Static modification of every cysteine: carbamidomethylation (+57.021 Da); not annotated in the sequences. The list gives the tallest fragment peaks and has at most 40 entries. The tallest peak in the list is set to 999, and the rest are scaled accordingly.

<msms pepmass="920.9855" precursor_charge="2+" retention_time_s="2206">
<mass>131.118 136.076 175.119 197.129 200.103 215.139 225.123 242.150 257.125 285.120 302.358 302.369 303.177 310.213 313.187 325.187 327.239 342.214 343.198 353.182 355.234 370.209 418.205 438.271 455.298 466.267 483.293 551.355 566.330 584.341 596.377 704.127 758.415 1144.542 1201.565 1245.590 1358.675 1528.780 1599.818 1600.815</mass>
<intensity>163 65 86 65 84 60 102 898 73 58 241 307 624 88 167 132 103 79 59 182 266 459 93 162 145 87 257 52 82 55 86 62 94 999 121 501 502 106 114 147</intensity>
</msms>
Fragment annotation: 175.119 (y(1)), 303.177 (y(2)), 418.205 (y(3)), 758.415 (y(6)), 1144.542 (y(9)), 1245.590 (y(10)), 1358.675 (y(11)), 1528.780 (y(13)), 1599.818 (y(14)), 242.150 (b(2)), 313.187 (b(3)), 370.209 (b(4)), 483.293 (b(5)), 596.377 (b(6)), 225.123 (b(2)-NH3), 353.182 (b(4)-NH3), 466.267 (b(5)-NH3), 342.214 (a(4)), 455.298 (a(5)), 197.129 (internal-IT-H2O), 200.103 (internal-QA), 215.139 (internal-IT), 257.125 (internal-QAG), 355.234 (internal-AGII), 1600.815 (y(14) 13C)
Assignment: IQAGIITPCELNIDQR
Chance of being right: 99%
Alternatives: none found
Molecular formula: C78H133N23O26S
Precursor mass error: +2.8 ppm
Explained intensity: 78%
Bonds covered: 10 of 15
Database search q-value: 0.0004
Residues the ladder does not order: I1-Q2, P8-E10, L11-I13

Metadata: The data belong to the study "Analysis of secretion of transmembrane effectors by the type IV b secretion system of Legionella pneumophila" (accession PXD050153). Biological source: Legionella pneumophila. Digestion: trypsin. Instrument: Q Exactive (fragmentation by HCD).